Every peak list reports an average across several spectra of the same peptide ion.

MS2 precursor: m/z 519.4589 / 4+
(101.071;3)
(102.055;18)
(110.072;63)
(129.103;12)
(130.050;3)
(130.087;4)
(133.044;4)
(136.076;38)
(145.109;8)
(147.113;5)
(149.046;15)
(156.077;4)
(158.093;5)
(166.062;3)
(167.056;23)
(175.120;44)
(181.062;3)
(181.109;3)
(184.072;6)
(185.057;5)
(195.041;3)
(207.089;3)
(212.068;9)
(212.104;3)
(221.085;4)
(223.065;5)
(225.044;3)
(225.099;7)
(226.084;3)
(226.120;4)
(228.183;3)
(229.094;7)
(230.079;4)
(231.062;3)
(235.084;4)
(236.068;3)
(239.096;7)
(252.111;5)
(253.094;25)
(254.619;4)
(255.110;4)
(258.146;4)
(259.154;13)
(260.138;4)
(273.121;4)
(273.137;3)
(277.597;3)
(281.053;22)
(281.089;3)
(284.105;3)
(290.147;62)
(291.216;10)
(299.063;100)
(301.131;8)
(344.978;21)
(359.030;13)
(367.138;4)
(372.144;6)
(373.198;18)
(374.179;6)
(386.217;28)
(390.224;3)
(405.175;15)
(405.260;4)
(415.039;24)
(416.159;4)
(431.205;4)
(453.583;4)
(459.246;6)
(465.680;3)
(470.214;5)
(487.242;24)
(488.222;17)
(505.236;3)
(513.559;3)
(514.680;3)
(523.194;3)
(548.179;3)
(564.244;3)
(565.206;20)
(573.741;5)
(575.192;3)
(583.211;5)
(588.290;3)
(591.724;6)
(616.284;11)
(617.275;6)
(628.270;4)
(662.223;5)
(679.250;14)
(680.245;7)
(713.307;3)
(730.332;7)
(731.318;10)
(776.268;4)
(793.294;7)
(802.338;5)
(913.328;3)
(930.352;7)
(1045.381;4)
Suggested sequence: (+144.10)-NNNENYHDHNNC(+57.02)DDR [0.99]
Modified residues: an iTRAQ 4-plex tag on the N-terminus and carbamidomethylation on C12
Chemical formula: C77[13C]3H115N30[15N]O33S
Calculated monoisotopic mass: 2073.8065 Da
Bonds covered: 14 of 14
Order taken from the database: none
Peak annotations:
y1 175.120
y2 290.147
y3 405.175
y4 565.206
y5 679.250
y6 793.294
y7 930.352
y7^2+ 465.680
y8 1045.381
y8^2+ 523.194
y9^2+ 591.724
b1 259.154
b2 373.198
b3 487.242
b4 616.284
b5 730.332
y1-17 158.093
y2-17 273.121
y4-17 548.179
y5-17 662.223
y6-17 776.268
y7-17 913.328
y8-17^2+ 514.680
y9-17^2+ 583.211
b3-17 470.214
b5-17 713.307
b8-18^2+ 564.244
a3 459.246
a4 588.290
internal HD-28 225.099
internal NN 229.094
internal DD 231.062
internal HN 252.111
internal HD 253.094
internal YH-28 273.137
internal YH 301.131
internal DHN 367.138
internal YHD 416.159
immonium E 102.055
immonium H 110.072
immonium C(cam) 133.044
immonium Y 136.076
cleaved tag 145.109
y5 M+1 680.245

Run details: The sample material stems from Plasmodium falciparum. The technique used to fragment the peptides was HCD.